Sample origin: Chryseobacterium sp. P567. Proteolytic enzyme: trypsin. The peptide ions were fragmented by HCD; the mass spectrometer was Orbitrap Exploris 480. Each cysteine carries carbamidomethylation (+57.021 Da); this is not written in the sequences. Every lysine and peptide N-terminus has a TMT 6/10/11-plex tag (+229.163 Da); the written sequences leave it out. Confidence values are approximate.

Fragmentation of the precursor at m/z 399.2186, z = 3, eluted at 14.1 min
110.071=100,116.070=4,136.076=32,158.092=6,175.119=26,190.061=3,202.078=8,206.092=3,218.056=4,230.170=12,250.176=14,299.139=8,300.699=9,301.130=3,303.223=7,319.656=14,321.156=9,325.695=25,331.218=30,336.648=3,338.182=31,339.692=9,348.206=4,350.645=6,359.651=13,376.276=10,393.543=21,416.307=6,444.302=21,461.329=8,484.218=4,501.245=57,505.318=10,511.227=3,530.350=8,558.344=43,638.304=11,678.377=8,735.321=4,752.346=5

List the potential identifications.
TINHYYR 99%

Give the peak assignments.
175.119 is y1, 338.182 is y2, 501.245 is y3, 638.304 is y4, 319.656 is y4++, 752.346 is y5, 331.218 is b1, 444.302 is b2, 558.344 is b3, 348.206 is b4++, 158.092 is y1-NH3, 321.156 is y2-NH3, 484.218 is y3-NH3, 735.321 is y5-NH3, 678.377 is b4-NH3, 339.692 is b4-NH3++, 303.223 is a1, 416.307 is a2, 530.350 is a3, 393.543 is parent-NH3+++, 301.130 is int HY, 110.071 is immonium H, 136.076 is immonium Y, 230.170 is intact tag

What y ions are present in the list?
y1, y2, y3, y4 and y5.

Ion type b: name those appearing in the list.
b1, b2, b3 and b4.

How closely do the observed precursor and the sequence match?
The error is -0.7 ppm relative to the theoretical m/z of 399.2189.